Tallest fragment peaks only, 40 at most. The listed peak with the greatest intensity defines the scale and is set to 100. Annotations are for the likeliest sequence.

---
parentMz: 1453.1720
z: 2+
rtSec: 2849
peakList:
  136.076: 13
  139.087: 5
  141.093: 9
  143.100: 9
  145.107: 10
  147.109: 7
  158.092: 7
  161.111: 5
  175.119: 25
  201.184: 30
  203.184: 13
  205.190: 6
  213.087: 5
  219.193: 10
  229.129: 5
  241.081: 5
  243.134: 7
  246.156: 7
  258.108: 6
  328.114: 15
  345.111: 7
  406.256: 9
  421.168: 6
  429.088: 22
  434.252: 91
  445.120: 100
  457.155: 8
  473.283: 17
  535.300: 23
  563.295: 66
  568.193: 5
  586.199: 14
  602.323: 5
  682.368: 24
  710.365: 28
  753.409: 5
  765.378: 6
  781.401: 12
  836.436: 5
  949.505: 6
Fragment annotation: imm(Y) = 136.08 | y1-NH3 = 158.09 | y1 = 175.12 | int PD = 213.09 | y2-NH3 = 229.13 | int EI = 243.13 | y2 = 246.16 | int EQ = 258.11 | int PDD = 328.11 | a1 = 406.26 | int YEQ = 421.17 | b1 = 434.25 | int PDDE = 457.16 | y4 = 473.28 | a2 = 535.30 | b2 = 563.30 | int PDDEE = 586.20 | y5 = 602.32 | a3 = 682.37 | b3 = 710.37 | a4 = 753.41 | y6 = 765.38 | b4 = 781.40 | y7 = 836.44 | y8 = 949.51
Best hit: [iTRAQ8plex]-EEFASTC[Carbamidomethyl]PDDEEIELAYEQVAR
Match confidence: high
Formula: C117[13C]7H189N30[15N]O47S; Calculated monoisotopic mass: 2904.3278 Da; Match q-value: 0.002; Measured neutral mass: 2904.329 Da; Residues the ladder does not order: S5-E14, Q19-V20

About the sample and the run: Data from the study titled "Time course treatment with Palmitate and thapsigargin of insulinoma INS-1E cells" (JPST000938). Material from Rattus rattus was analysed. Sample details: material: INS-1E insulinoma cells; strain: INS-1E. The digesting enzyme was trypsin. The fragmentation method was HCD, and the measurements were made on LTQ Orbitrap Velos.